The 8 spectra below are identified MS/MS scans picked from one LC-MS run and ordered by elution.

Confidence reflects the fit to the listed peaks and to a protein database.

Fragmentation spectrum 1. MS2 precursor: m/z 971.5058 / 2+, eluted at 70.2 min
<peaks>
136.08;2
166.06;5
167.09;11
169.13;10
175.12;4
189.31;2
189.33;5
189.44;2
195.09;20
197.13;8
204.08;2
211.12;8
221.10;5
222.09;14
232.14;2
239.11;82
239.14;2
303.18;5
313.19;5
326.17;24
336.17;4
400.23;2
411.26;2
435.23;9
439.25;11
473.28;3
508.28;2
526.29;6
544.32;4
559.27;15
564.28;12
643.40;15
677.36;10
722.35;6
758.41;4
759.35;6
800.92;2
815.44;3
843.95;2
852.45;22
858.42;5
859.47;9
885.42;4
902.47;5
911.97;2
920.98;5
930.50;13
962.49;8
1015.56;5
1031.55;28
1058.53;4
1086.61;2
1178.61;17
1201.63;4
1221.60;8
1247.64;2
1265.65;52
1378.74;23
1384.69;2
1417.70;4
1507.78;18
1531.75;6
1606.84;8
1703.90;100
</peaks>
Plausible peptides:
1. THPVEISFTATDVAGLAGR	99%
Modified residues: none
Mass error: +0.7 ppm
Intensity explained: 78%
Backbone bonds with an ion: 17 of 18
Species: Paracoccus denitrificans
Peak annotations:
<peaks>
136.08;2 "?"
166.06;5 "?"
167.09;11 "?"
169.13;10 "int PV-CO"
175.12;4 "y1"
189.31;2 "?"
189.33;5 "?"
189.44;2 "?"
195.09;20 "?"
197.13;8 "int PV"
204.08;2 "?"
211.12;8 "a2"
221.10;5 "b2-H2O"
222.09;14 "?"
232.14;2 "y2"
239.11;82 "b2"
239.14;2 "?"
303.18;5 "y3"
313.19;5 "int AGLA"
326.17;24 "int PVE"
336.17;4 "b3"
400.23;2 "?"
411.26;2 "?"
435.23;9 "b4"
439.25;11 "int PVEI"
473.28;3 "y5"
508.28;2 "?"
526.29;6 "int PVEIS"
544.32;4 "y6"
559.27;15 "?"
564.28;12 "b5"
643.40;15 "y7"
677.36;10 "b6"
722.35;6 "?"
758.41;4 "y8"
759.35;6 "?"
800.92;2 "?"
815.44;3 "?"
843.95;2 "y17-NH3 2+"
852.45;22 "y17 2+"
858.42;5 "?"
859.47;9 "y9"
885.42;4 "?"
902.47;5 "?"
911.97;2 "y18-H2O 2+"
920.98;5 "y18 2+"
930.50;13 "y10"
962.49;8 "prec-H2O 2+"
1015.56;5 "?"
1031.55;28 "y11"
1058.53;4 "?"
1086.61;2 "?"
1178.61;17 "y12"
1201.63;4 "?"
1221.60;8 "?"
1247.64;2 "y13-H2O"
1265.65;52 "y13"
1378.74;23 "y14"
1384.69;2 "?"
1417.70;4 "?"
1507.78;18 "y15"
1531.75;6 "?"
1606.84;8 "y16"
1703.90;100 "y17"
</peaks>
Further peaks fit a co-eluting peptide: KAYDMIYSIVAEPEEGK, 2+, precursor 971.98. Ions: y5 = 559.27, b6 = 722.35, y7 = 759.35, y8 = 858.42, b7 = 885.42, y10 = 1058.53, y11 = 1221.60, b12 = 1384.69

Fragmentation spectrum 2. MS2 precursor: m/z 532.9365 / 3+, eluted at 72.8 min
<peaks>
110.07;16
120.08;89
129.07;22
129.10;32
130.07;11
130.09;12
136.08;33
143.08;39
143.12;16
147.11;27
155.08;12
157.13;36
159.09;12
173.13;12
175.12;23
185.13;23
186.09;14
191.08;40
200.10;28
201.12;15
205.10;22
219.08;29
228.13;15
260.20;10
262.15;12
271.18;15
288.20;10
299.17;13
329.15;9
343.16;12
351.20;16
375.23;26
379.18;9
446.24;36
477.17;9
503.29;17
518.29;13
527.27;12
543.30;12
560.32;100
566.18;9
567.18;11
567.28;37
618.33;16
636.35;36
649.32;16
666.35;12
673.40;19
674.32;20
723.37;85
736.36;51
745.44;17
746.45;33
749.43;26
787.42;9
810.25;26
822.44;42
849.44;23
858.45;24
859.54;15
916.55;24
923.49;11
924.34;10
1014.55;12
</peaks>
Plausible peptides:
1. SMVENLTVGVSEGFK	99%
Modified residues: none
Mass error: +0.7 ppm
Intensity explained: 32%
Backbone bonds with an ion: 8 of 14
Species: Paracoccus denitrificans
Peak annotations:
<peaks>
110.07;16 "?"
120.08;89 "immonium F"
129.07;22 "?"
129.10;32 "y1-H2O"
130.07;11 "?"
130.09;12 "y1-NH3"
136.08;33 "?"
143.08;39 "?"
143.12;16 "?"
147.11;27 "y1"
155.08;12 "?"
157.13;36 "?"
159.09;12 "?"
173.13;12 "?"
175.12;23 "?"
185.13;23 "?"
186.09;14 "?"
191.08;40 "a2"
200.10;28 "?"
201.12;15 "?"
205.10;22 "?"
219.08;29 "b2"
228.13;15 "?"
260.20;10 "?"
262.15;12 "?"
271.18;15 "?"
288.20;10 "?"
299.17;13 "?"
329.15;9 "?"
343.16;12 "int VEN"
351.20;16 "y3"
375.23;26 "?"
379.18;9 "?"
446.24;36 "?"
477.17;9 "?"
503.29;17 "?"
518.29;13 "?"
527.27;12 "?"
543.30;12 "?"
560.32;100 "?"
566.18;9 "?"
567.18;11 "?"
567.28;37 "y5"
618.33;16 "?"
636.35;36 "?"
649.32;16 "y6-NH3"
666.35;12 "y6"
673.40;19 "?"
674.32;20 "b6"
723.37;85 "y7"
736.36;51 "?"
745.44;17 "?"
746.45;33 "?"
749.43;26 "?"
787.42;9 "?"
810.25;26 "?"
822.44;42 "y8"
849.44;23 "?"
858.45;24 "?"
859.54;15 "?"
916.55;24 "?"
923.49;11 "y9"
924.34;10 "?"
1014.55;12 "?"
</peaks>
Further peaks fit a co-eluting peptide: IHNVTALLSMEELK, 3+, precursor 533.29. Ions: y2 = 260.20, y4 = 518.29, b6 = 636.35, y6 = 736.36, b7 = 749.43, y7 = 849.44

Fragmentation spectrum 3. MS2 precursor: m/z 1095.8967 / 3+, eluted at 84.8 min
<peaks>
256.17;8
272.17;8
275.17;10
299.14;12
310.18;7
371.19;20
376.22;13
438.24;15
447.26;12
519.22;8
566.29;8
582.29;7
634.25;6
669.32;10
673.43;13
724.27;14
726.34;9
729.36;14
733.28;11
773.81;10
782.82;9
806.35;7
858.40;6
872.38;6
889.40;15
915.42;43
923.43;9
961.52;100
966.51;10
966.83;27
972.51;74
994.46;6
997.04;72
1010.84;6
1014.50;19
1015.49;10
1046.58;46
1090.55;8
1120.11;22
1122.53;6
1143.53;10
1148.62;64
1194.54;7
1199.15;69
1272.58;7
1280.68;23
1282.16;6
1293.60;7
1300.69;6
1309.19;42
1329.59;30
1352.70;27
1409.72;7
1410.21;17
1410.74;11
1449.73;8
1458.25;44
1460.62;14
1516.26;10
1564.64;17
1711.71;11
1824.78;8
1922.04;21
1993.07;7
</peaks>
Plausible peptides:
1. ALADPNSGYTGFVAPGNQILERPEDIIATGAK	99%
Modified residues: none
Mass error: +0.2 ppm
Intensity explained: 62%
Backbone bonds with an ion: 16 of 31
Species: Paracoccus denitrificans
Peak annotations:
<peaks>
256.17;8 "b3"
272.17;8 "?"
275.17;10 "y3"
299.14;12 "int PNS"
310.18;7 "?"
371.19;20 "b4"
376.22;13 "y4"
438.24;15 "?"
447.26;12 "y5"
519.22;8 "int PNSGY"
566.29;8 "?"
582.29;7 "b6"
634.25;6 "?"
669.32;10 "b7"
673.43;13 "y7"
724.27;14 "?"
726.34;9 "b8"
729.36;14 "?"
733.28;11 "?"
773.81;10 "?"
782.82;9 "?"
806.35;7 "?"
858.40;6 "?"
872.38;6 "b9-NH3"
889.40;15 "b9"
915.42;43 "?"
923.43;9 "?"
961.52;100 "y18 2+"
966.51;10 "?"
966.83;27 "?"
972.51;74 "?"
994.46;6 "?"
997.04;72 "y19 2+"
1010.84;6 "y29 3+"
1014.50;19 "?"
1015.49;10 "?"
1046.58;46 "y20 2+"
1090.55;8 "?"
1120.11;22 "y21 2+"
1122.53;6 "?"
1143.53;10 "?"
1148.62;64 "y22 2+"
1194.54;7 "b12"
1199.15;69 "y23 2+"
1272.58;7 "?"
1280.68;23 "y24 2+"
1282.16;6 "?"
1293.60;7 "b13"
1300.69;6 "y25-NH3 2+"
1309.19;42 "y25 2+"
1329.59;30 "?"
1352.70;27 "y26 2+"
1409.72;7 "y27 2+"
1410.21;17 "y27 2+ iso1"
1410.74;11 "?"
1449.73;8 "y28-NH3 2+"
1458.25;44 "y28 2+"
1460.62;14 "?"
1516.26;10 "?"
1564.64;17 "?"
1711.71;11 "?"
1824.78;8 "?"
1922.04;21 "y18"
1993.07;7 "y19"
</peaks>

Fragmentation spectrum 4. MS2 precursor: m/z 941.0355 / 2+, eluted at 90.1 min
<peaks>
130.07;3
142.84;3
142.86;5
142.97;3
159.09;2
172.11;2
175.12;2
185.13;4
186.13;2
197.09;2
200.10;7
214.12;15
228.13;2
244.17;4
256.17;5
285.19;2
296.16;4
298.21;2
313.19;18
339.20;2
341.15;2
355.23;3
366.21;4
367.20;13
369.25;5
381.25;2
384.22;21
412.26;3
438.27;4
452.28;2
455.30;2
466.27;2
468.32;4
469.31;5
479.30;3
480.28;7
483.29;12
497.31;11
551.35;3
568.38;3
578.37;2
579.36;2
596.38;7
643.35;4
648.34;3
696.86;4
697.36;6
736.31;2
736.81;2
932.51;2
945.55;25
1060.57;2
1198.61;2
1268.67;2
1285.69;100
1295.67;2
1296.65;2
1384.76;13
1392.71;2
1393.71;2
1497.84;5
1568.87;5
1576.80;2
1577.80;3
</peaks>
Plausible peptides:
1. QAIALVPQDPVIFAATAR	90%
Modified residues: none
Mass error: +2.4 ppm
Intensity explained: 73%
Backbone bonds with an ion: 8 of 17
Species: Paracoccus denitrificans
Peak annotations:
<peaks>
130.07;3 "?"
142.84;3 "?"
142.86;5 "?"
142.97;3 "?"
159.09;2 "?"
172.11;2 "a2"
175.12;2 "y1"
185.13;4 "int AI"
186.13;2 "?"
197.09;2 "?"
200.10;7 "b2"
214.12;15 "?"
228.13;2 "?"
244.17;4 "?"
256.17;5 "int AIA"
285.19;2 "a3"
296.16;4 "b3-NH3"
298.21;2 "int IAL"
313.19;18 "b3"
339.20;2 "?"
341.15;2 "int PQD"
355.23;3 "?"
366.21;4 "b4-H2O"
367.20;13 "b4-NH3"
369.25;5 "int AIAL"
381.25;2 "int ALVP"
384.22;21 "b4"
412.26;3 "?"
438.27;4 "int LVPQ"
452.28;2 "?"
455.30;2 "?"
466.27;2 "?"
468.32;4 "?"
469.31;5 "a5"
479.30;3 "b5-H2O"
480.28;7 "b5-NH3"
483.29;12 "?"
497.31;11 "b5"
551.35;3 "?"
568.38;3 "a6"
578.37;2 "b6-H2O"
579.36;2 "?"
596.38;7 "b6"
643.35;4 "y12 2+"
648.34;3 "?"
696.86;4 "?"
697.36;6 "?"
736.31;2 "?"
736.81;2 "?"
932.51;2 "prec-NH3 2+"
945.55;25 "y9"
1060.57;2 "y10"
1198.61;2 "?"
1268.67;2 "y12-NH3"
1285.69;100 "y12"
1295.67;2 "?"
1296.65;2 "?"
1384.76;13 "y13"
1392.71;2 "?"
1393.71;2 "?"
1497.84;5 "y14"
1568.87;5 "y15"
1576.80;2 "?"
1577.80;3 "?"
</peaks>
Further peaks fit a co-eluting peptide: VNVPNYWNEHADTLEWTLPSPPPEHTFETLPK, 4+, precursor 940.46. Ions: b2 = 214.12, y2 = 244.17, y10 = 1198.61, y11 = 1295.67, y12 = 1392.71, y14 = 1576.80

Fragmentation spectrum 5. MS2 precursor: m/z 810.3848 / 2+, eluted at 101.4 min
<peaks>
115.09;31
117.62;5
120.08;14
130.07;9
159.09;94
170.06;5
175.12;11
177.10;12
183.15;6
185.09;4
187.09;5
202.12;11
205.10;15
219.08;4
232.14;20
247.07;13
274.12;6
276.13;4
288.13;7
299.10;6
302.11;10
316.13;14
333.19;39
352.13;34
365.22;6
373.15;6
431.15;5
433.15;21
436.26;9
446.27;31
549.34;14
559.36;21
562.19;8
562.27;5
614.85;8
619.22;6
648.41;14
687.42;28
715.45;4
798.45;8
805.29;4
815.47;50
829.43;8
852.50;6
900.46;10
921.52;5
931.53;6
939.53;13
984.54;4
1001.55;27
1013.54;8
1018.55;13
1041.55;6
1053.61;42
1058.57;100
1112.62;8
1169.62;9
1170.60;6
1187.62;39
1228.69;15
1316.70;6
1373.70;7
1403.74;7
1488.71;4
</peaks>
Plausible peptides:
1. MDWEGWQQLLTGR	99%
Modified residues: none
Mass error: -0.7 ppm
Intensity explained: 60%
Backbone bonds with an ion: 12 of 12
Species: Paracoccus denitrificans
Peak annotations:
<peaks>
115.09;31 "?"
117.62;5 "?"
120.08;14 "?"
130.07;9 "?"
159.09;94 "immonium W"
170.06;5 "?"
175.12;11 "y1"
177.10;12 "?"
183.15;6 "?"
185.09;4 "?"
187.09;5 "?"
202.12;11 "?"
205.10;15 "?"
219.08;4 "a2"
232.14;20 "y2"
247.07;13 "b2"
274.12;6 "int DW-CO"
276.13;4 "?"
288.13;7 "int WE-CO"
299.10;6 "?"
302.11;10 "int DW"
316.13;14 "int WE"
333.19;39 "y3"
352.13;34 "?"
365.22;6 "?"
373.15;6 "int WEG"
431.15;5 "int DWE"
433.15;21 "b3"
436.26;9 "?"
446.27;31 "y4"
549.34;14 "?"
559.36;21 "y5"
562.19;8 "b4"
562.27;5 "?"
614.85;8 "?"
619.22;6 "b5"
648.41;14 "?"
687.42;28 "y6"
715.45;4 "?"
798.45;8 "y7-NH3"
805.29;4 "b6"
815.47;50 "y7"
829.43;8 "?"
852.50;6 "?"
900.46;10 "?"
921.52;5 "?"
931.53;6 "?"
939.53;13 "?"
984.54;4 "?"
1001.55;27 "y8"
1013.54;8 "?"
1018.55;13 "?"
1041.55;6 "y9-NH3"
1053.61;42 "?"
1058.57;100 "y9"
1112.62;8 "?"
1169.62;9 "?"
1170.60;6 "?"
1187.62;39 "y10"
1228.69;15 "?"
1316.70;6 "?"
1373.70;7 "y11"
1403.74;7 "?"
1488.71;4 "y12"
</peaks>

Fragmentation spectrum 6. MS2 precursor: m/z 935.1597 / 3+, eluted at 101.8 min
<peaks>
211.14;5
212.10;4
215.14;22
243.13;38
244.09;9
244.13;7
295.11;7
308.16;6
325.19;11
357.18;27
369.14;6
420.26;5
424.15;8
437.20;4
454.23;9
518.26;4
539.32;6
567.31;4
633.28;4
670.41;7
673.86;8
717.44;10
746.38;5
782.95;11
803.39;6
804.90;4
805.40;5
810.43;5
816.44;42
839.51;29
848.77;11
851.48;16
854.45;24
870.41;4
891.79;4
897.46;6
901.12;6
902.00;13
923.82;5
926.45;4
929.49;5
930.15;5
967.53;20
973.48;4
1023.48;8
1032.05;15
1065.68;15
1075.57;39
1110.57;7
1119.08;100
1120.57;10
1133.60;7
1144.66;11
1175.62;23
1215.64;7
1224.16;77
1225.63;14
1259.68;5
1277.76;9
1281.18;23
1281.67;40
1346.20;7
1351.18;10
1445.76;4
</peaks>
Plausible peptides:
1. IENPISSEMTHMRPDLLPGLLAAAAR	99%
Modified residues: none
Mass error: +1.9 ppm
Intensity explained: 77%
Backbone bonds with an ion: 15 of 25
Species: Paracoccus denitrificans
Peak annotations:
<peaks>
211.14;5 "int PI"
212.10;4 "int NP"
215.14;22 "a2"
243.13;38 "b2"
244.09;9 "int EN"
244.13;7 "?"
295.11;7 "?"
308.16;6 "?"
325.19;11 "int NPI"
357.18;27 "b3"
369.14;6 "?"
420.26;5 "y9 2+"
424.15;8 "?"
437.20;4 "b4-NH3"
454.23;9 "b4"
518.26;4 "?"
539.32;6 "a5"
567.31;4 "b5"
633.28;4 "?"
670.41;7 "?"
673.86;8 "?"
717.44;10 "y14 2+"
746.38;5 "?"
782.95;11 "y15 2+"
803.39;6 "?"
804.90;4 "?"
805.40;5 "?"
810.43;5 "?"
816.44;42 "y23 3+"
839.51;29 "y9"
848.77;11 "?"
851.48;16 "y16 2+"
854.45;24 "y24 3+"
870.41;4 "?"
891.79;4 "?"
897.46;6 "y25 3+"
901.12;6 "?"
902.00;13 "y17 2+"
923.82;5 "?"
926.45;4 "?"
929.49;5 "prec-NH3 3+"
930.15;5 "?"
967.53;20 "y18 2+"
973.48;4 "?"
1023.48;8 "?"
1032.05;15 "y19 2+"
1065.68;15 "y11"
1075.57;39 "y20 2+"
1110.57;7 "y21-NH3 2+"
1119.08;100 "y21 2+"
1120.57;10 "?"
1133.60;7 "?"
1144.66;11 "?"
1175.62;23 "y22 2+"
1215.64;7 "y23-NH3 2+"
1224.16;77 "y23 2+"
1225.63;14 "?"
1259.68;5 "?"
1277.76;9 "y13"
1281.18;23 "y24 2+"
1281.67;40 "y24 2+ iso1"
1346.20;7 "?"
1351.18;10 "?"
1445.76;4 "?"
</peaks>

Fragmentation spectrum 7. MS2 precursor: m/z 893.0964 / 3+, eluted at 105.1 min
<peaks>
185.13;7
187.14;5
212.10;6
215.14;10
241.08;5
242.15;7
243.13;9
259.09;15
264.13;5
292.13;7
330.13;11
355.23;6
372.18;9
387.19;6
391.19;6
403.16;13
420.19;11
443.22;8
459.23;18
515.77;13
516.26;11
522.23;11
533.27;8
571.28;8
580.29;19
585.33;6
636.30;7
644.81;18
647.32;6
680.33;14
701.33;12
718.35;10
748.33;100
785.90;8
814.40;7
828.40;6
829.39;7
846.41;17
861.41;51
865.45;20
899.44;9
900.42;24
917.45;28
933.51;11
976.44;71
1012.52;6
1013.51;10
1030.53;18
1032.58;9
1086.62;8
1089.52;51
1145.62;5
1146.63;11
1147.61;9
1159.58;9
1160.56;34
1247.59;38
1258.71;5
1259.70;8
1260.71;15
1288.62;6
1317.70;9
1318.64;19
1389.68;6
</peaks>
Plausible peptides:
1. QYQINAQALEEAASALDLPEMTDR	99%
Modified residues: none
Mass error: -1.0 ppm
Intensity explained: 71%
Backbone bonds with an ion: 19 of 23
Species: Paracoccus denitrificans
Peak annotations:
<peaks>
185.13;7 "?"
187.14;5 "?"
212.10;6 "?"
215.14;10 "int LE-CO"
241.08;5 "int EE-H2O"
242.15;7 "?"
243.13;9 "int LE"
259.09;15 "int EE"
264.13;5 "a2"
292.13;7 "b2"
330.13;11 "int EEA"
355.23;6 "?"
372.18;9 "int LEE"
387.19;6 "int SALD"
391.19;6 "y3"
403.16;13 "b3-NH3"
420.19;11 "b3"
443.22;8 "int ALEE"
459.23;18 "?"
515.77;13 "?"
516.26;11 "?"
522.23;11 "y4"
533.27;8 "b4"
571.28;8 "?"
580.29;19 "?"
585.33;6 "?"
636.30;7 "?"
644.81;18 "?"
647.32;6 "b5"
680.33;14 "?"
701.33;12 "b6-NH3"
718.35;10 "b6"
748.33;100 "y6"
785.90;8 "?"
814.40;7 "?"
828.40;6 "b7-H2O"
829.39;7 "b7-NH3"
846.41;17 "b7"
861.41;51 "y7"
865.45;20 "?"
899.44;9 "b8-H2O"
900.42;24 "b8-NH3"
917.45;28 "b8"
933.51;11 "?"
976.44;71 "y8"
1012.52;6 "b9-H2O"
1013.51;10 "b9-NH3"
1030.53;18 "b9"
1032.58;9 "?"
1086.62;8 "?"
1089.52;51 "y9"
1145.62;5 "?"
1146.63;11 "?"
1147.61;9 "?"
1159.58;9 "b10"
1160.56;34 "y10"
1247.59;38 "y11"
1258.71;5 "?"
1259.70;8 "?"
1260.71;15 "?"
1288.62;6 "b11"
1317.70;9 "?"
1318.64;19 "y12"
1389.68;6 "y13"
</peaks>
Further peaks fit a co-eluting peptide: IAGLIGDLVPAEAAFSLK, 2+, precursor 893.01. Ions: b2 = 185.13, b3 = 242.15, b4 = 355.23, y9 = 933.51, y10 = 1032.58, y13 = 1317.70

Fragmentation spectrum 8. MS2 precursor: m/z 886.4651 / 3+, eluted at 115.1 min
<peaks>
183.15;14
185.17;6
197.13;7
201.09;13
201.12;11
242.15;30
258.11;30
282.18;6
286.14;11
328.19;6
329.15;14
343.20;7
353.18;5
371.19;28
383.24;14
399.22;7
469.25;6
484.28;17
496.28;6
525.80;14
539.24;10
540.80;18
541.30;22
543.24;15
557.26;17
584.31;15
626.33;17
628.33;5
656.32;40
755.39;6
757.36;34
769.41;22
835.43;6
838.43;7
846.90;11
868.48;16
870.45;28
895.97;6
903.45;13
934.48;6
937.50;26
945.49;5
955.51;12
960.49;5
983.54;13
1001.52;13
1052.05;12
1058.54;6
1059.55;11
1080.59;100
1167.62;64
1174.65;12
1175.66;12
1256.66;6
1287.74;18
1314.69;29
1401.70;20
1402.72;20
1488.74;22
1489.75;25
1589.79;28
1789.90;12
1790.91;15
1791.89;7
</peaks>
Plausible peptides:
1. LGAEADVIVSITSSFSPLLMNEHVK	99%
Modified residues: none
Mass error: -1.8 ppm
Intensity explained: 76%
Backbone bonds with an ion: 18 of 24
Species: Paracoccus denitrificans
Peak annotations:
<peaks>
183.15;14 "?"
185.17;6 "?"
197.13;7 "?"
201.09;13 "int AE"
201.12;11 "int SI"
242.15;30 "b3"
258.11;30 "int GAE"
282.18;6 "?"
286.14;11 "int ADV"
328.19;6 "int DVI"
329.15;14 "int GAEA"
343.20;7 "a4"
353.18;5 "b4-H2O"
371.19;28 "b4"
383.24;14 "y3"
399.22;7 "int ADVI"
469.25;6 "?"
484.28;17 "?"
496.28;6 "?"
525.80;14 "?"
539.24;10 "b6-H2O"
540.80;18 "y9 2+"
541.30;22 "y9 2+ iso1"
543.24;15 "?"
557.26;17 "b6"
584.31;15 "y10 2+"
626.33;17 "y5"
628.33;5 "a7"
656.32;40 "b7"
755.39;6 "?"
757.36;34 "y6"
769.41;22 "b8"
835.43;6 "?"
838.43;7 "?"
846.90;11 "?"
868.48;16 "b9"
870.45;28 "y7"
895.97;6 "?"
903.45;13 "?"
934.48;6 "?"
937.50;26 "b10-H2O"
945.49;5 "?"
955.51;12 "b10"
960.49;5 "?"
983.54;13 "y8"
1001.52;13 "y18 2+"
1052.05;12 "?"
1058.54;6 "?"
1059.55;11 "?"
1080.59;100 "y9"
1167.62;64 "y10"
1174.65;12 "?"
1175.66;12 "?"
1256.66;6 "b13"
1287.74;18 "?"
1314.69;29 "y11"
1401.70;20 "y12"
1402.72;20 "?"
1488.74;22 "y13"
1489.75;25 "y13 iso1"
1589.79;28 "y14"
1789.90;12 "y16"
1790.91;15 "y16 iso1"
1791.89;7 "?"
</peaks>

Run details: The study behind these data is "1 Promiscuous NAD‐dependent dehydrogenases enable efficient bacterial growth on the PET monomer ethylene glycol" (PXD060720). The biological material was derived from Paracoccus denitrificans SD1. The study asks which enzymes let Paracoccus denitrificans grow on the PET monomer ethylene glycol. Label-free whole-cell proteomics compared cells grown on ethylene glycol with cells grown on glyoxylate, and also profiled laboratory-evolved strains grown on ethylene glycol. Cell pellets lysed in detergent with heat and sonication, reduced (TCEP), alkylated (iodoacetamide), SP3 cleanup and tryptic digest, C18 desalting; nanoLC C18 reversed-phase, Orbitrap, data-independent acquisition. Recorded for this sample: material: cells. The protein sample was treated with trypsin for digestion. Mass spectrometer: Orbitrap Exploris 480. Fragmentation method: HCD.